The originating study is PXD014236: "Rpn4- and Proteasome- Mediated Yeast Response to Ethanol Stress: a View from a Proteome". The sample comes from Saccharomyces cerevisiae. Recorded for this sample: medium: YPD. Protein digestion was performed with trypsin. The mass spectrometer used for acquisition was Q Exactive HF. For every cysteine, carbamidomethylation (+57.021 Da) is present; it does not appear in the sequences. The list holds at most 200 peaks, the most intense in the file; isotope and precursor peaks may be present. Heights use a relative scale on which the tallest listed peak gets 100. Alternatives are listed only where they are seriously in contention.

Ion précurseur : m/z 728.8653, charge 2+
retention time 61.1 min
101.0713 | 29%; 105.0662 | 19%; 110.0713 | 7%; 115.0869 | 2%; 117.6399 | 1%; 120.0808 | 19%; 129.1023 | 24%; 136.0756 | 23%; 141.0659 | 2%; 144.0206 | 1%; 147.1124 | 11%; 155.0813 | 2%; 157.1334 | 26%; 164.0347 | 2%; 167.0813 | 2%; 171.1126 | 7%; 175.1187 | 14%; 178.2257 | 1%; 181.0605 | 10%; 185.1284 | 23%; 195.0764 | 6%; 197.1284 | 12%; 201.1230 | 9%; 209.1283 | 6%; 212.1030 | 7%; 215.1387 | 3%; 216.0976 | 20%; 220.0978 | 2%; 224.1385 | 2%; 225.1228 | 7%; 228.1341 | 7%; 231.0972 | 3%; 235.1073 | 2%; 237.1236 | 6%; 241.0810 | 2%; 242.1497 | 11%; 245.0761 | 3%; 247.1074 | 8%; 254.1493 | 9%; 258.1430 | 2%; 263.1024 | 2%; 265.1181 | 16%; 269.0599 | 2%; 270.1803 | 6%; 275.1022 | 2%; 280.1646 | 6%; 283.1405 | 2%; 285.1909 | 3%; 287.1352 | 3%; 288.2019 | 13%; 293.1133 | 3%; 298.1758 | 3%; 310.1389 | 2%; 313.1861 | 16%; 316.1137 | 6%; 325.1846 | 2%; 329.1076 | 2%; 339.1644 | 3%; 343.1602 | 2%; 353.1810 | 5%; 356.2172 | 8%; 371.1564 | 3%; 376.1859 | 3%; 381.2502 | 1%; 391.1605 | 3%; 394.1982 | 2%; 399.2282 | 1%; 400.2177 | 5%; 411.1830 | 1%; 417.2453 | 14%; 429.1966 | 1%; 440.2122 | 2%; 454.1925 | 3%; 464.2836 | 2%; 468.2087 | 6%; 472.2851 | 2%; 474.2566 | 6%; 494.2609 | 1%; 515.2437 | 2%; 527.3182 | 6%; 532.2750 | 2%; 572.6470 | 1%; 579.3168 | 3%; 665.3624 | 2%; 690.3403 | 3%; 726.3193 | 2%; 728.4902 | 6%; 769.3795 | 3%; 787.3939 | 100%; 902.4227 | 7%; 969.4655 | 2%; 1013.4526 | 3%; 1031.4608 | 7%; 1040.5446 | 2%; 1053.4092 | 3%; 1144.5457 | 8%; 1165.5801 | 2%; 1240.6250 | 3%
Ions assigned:
175.1187: y1 +R
288.2019: y2 +L
417.2453: y3 +E
532.2750: y4 +D
690.3403: y6 +SA
787.3939: y7 +P
394.1982: y7^2
902.4227: y8 +D
1031.4608: y9 +E
1144.5457: y10 +I
185.1284: b2 +AL
313.1861: b3 +Q
400.2177: y3-NH3
515.2437: y4-NH3
769.3795: y7-H2O
1013.4526: y9-H2O
157.1334: a2
285.1909: a3
316.1137: int ADE
371.1564: int DPSA
429.1966: int ADEL
101.0713: immonium Q
Peptide: ALQIEDPSADELR - secure, 99%
Theoretical neutral mass: 1455.7205 Da | Mass error: -3.1 ppm | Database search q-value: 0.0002 | Precursor neutral mass: 1455.716 Da | Termini: one end was not made by the enzyme | Order not fixed by the main ion series: A1-L2, S8-A9